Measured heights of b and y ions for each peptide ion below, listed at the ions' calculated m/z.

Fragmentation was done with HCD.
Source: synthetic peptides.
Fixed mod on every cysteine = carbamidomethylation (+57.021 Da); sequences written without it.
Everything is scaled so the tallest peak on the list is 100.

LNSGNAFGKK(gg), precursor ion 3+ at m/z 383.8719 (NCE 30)
195.129	2	y2++
228.134	34	b2
261.156	40	y1
315.166	4	b3
372.188	5	b4
389.251	100	y2
389.714	3	y6++
446.272	71	y3
461.741	3	y8++
486.231	8	b5
557.268	4	b6
593.341	66	y4
664.378	34	y5
778.421	20	y6
835.442	15	y7
922.474	7	y8

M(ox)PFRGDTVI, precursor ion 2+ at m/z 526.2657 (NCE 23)
132.102	48	y1
231.170	15	y2
245.095	4	b2
332.218	1	y3
360.660	3	b6++
392.164	2	b3
411.184	56	b7++
452.748	2	y8++
460.718	100	b8++
504.266	1	y5
548.265	3	b4
660.367	4	y6
720.313	6	b6
807.436	8	y7
821.361	67	b7
904.489	7	y8
920.429	71	b8

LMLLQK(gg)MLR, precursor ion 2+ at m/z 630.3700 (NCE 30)
175.119	20	y1
245.132	83	b2
288.203	13	y2
358.216	44	b3
395.224	9	y5++
419.243	15	y3
451.766	22	y6++
471.300	5	b4
508.308	28	y7++
573.828	18	y8++
661.381	40	y4
789.440	87	y5
841.496	4	b6
902.524	88	y6
972.537	3	b7
1015.608	100	y7
1085.621	3	b8
1146.649	11	y8

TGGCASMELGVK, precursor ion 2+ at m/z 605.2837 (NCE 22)
147.113	22	y1
159.076	11	b2
216.098	11	b3
303.203	22	y3
376.129	22	b4
416.287	11	y4
447.166	22	b5
497.738	22	y9++
526.249	44	y10++
545.329	11	y5
554.760	11	y11++
676.370	33	y6
763.402	100	y7
834.439	67	y8
994.470	22	y9
1051.491	22	y10
1063.455	11	b11

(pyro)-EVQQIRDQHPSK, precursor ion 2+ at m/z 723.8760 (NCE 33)
147.113	11	y1
211.108	2	b2
234.145	21	y2
331.198	100	y3
339.166	10	b3
467.225	7	b4
468.257	4	y4
554.797	2	y9++
558.781	17	b9++
580.309	3	b5
596.315	7	y5
607.307	5	b10++
618.826	2	y10++
650.823	9	b11++
711.342	2	y6
736.410	4	b6
851.437	34	b7
867.443	4	y7
979.496	30	b8
1108.586	1	y9
1116.554	79	b9

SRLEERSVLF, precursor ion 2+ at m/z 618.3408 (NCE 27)
166.086	68	y1
244.140	13	b2
279.170	32	y2
386.209	30	b6++
429.725	25	b7++
465.271	11	y4
479.259	36	b8++
486.267	55	b4
535.801	100	b9++
615.310	30	b5
621.372	28	y5
750.414	64	y6
879.457	17	y7
992.541	64	y8